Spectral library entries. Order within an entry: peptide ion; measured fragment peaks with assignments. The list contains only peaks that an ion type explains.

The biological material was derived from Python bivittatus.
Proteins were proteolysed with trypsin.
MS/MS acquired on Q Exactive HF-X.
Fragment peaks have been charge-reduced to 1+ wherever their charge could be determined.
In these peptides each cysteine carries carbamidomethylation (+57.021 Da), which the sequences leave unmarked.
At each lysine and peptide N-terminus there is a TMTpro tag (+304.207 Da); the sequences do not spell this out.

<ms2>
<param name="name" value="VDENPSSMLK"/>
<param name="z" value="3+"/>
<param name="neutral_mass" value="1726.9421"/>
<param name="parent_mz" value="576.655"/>
<mz_values>157.097 167.082 185.092 254.114 272.124 305.214 376.288 404.283 451.320 519.310 564.404 620.358 648.352 695.445 734.401 744.385 745.368 762.396 764.464 782.477 859.447 869.508 966.560 1015.499 1033.512</mz_values>
<intensity_values>7 15 4 9 3 8 4 16 69 23 44 4 33 13 10 2 6 100 3 17 3 5 2 14 2</intensity_values>
<label>"internal PS-CO" "internal PS-H2O" "internal PS" "internal PSS-H2O" "internal PSS" "intact tag" "a1" "b1" "y1" "b2" "y2" "a3" "b3" "y3" "a4" "b4-H2O" "b4-NH3" "b4" "y4-H2O" "y4" "b5" "y5" "y6" "b7-H2O" "b7"</label>
</ms2>
Probability: 99%

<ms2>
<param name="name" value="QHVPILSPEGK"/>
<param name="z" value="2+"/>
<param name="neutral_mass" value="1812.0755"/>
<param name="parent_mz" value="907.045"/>
<mz_values>209.139 237.134 305.214 405.278 433.273 451.319 508.341 542.337 570.331 641.405 669.400 734.436 766.452 821.468 851.542 879.536 934.552 992.621 1047.636 1061.641 1079.651 1126.680 1144.688 1243.757 1305.744 1380.816</mz_values>
<intensity_values>3 4 8 6 34 9 18 18 84 34 92 57 3 31 3 9 18 8 3 7 6 5 100 8 3 6</intensity_values>
<label>"internal HV-CO" "internal HV" "intact tag" "a1" "b1" "y1" "y2" "a2" "b2" "a3" "b3" "y4" "b4" "y5" "a5" "b5" "y6" "b6" "y7" "b7-H2O" "b7" "y8-H2O" "y8" "y9" "b9" "y10"</label>
</ms2>
Probability: 99%

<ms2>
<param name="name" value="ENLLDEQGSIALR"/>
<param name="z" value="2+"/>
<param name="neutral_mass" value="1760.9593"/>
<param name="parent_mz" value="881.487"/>
<mz_values>175.119 305.214 434.258 548.301 633.389 661.385 744.436 774.469 873.479 889.495 1018.535 1101.588 1214.675 1311.689 1328.718 1457.758</mz_values>
<intensity_values>32 20 24 14 10 14 12 16 100 14 13 18 10 9 23 11</intensity_values>
<label>"y1" "intact tag" "b1" "b2" "a3" "b3" "y7" "b4" "y8" "b5" "b6" "y10" "y11" "y12-NH3" "y12" "b11-NH3"</label>
</ms2>
Probability: 99%